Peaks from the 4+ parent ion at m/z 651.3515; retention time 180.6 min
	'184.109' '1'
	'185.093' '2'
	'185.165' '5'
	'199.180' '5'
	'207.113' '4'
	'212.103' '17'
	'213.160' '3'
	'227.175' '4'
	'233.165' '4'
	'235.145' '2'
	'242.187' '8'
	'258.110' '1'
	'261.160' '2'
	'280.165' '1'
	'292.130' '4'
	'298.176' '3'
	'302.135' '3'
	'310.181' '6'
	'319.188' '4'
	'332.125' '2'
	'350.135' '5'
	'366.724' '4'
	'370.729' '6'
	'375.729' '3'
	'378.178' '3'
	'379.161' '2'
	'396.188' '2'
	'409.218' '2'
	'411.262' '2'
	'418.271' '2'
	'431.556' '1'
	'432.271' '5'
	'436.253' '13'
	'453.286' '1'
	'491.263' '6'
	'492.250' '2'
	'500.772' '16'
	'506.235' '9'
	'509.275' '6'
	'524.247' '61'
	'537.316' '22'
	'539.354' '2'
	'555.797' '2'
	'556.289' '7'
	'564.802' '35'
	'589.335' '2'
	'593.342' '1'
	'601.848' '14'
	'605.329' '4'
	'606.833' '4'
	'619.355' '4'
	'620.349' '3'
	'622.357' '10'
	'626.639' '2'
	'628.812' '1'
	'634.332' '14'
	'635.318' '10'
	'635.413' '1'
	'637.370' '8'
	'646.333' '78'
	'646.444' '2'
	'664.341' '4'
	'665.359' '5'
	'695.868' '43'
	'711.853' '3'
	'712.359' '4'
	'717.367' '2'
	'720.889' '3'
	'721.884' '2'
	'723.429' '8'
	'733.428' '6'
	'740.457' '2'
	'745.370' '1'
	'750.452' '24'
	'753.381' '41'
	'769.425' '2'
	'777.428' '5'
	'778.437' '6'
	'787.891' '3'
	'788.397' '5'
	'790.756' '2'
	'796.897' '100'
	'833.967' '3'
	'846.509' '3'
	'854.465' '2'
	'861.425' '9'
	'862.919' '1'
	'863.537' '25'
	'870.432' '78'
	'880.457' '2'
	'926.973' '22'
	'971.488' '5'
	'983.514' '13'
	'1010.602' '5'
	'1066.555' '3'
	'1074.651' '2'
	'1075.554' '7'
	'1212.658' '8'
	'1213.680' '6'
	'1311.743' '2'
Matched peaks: internal PN-CO 184.109, internal PS 185.093, internal LL-CO 199.180, internal PN 212.103, internal LL 227.175, internal LF-CO 233.165, b2 242.187, internal QE 258.110, internal LF 261.160, internal PSL-H2O 280.165, internal YQ 292.130, internal PSL 298.176, internal SDV 302.135, b6-H2O++ 310.181, b6++ 319.188, internal FSD-H2O 332.125, internal FSD 350.135, b7-H2O++ 366.724, y6++ 370.729, b7++ 375.729, internal PNPS 396.188, internal PSLL 411.262, b8++ 432.271, y7++ 436.253, b4 453.286, y8++ 500.772, internal PNPSL 509.275, y9-H2O++ 555.797, y9-NH3++ 556.289, y9++ 564.802, b11++ 606.833, b6-H2O 619.355, b6-NH3 620.349, internal PNPSLL 622.357, b6 637.370, y10++ 646.333, y11++ 695.868, y18+++ 717.367, y6-NH3 723.429, b7-NH3 733.428, y6 740.457, b7 750.452, y12++ 753.381, y13-H2O++ 787.891, y13-H2O++ isotope 788.397, y13++ 796.897, b8-NH3 846.509, y7-NH3 854.465, y14-H2O++ 861.425, b8 863.537, y14++ 870.432, y15++ 926.973, b17-H2O++ 971.488, y16++ 983.514, b9 1010.602, y18-H2O++ 1066.555, y18++ 1075.554, b11 1212.658, b12 1311.743
Best hit: LKPNPSLLFSDVYQEMPAQLRR
Estimated confidence: very high, 99%
Other candidates: none close
Chemical formula: C117H188N32O33S | Monoisotopic mass: 2601.3737 Da | Precursor mass error: +1.2 ppm | Share of listed intensity explained: 76% | Cleavages seen: 13 of 21 | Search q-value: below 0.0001 | Species: Mus musculus | Observed mass: 2601.377 Da | Order not fixed by the main ion series: L1-K2, P3-N4, P5-S6, P17-R22

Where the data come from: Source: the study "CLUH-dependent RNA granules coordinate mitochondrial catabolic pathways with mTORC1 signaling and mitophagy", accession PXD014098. Taxonomy: Mus musculus. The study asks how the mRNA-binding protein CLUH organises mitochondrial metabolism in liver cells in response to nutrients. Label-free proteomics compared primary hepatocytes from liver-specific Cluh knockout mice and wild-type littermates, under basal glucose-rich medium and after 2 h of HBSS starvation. Sample conditions: material: primary hepatocytes; genotype: liver-specific Cluh knockout. Digestion of the proteins employed trypsin. Acquisition: HCD on Q Exactive.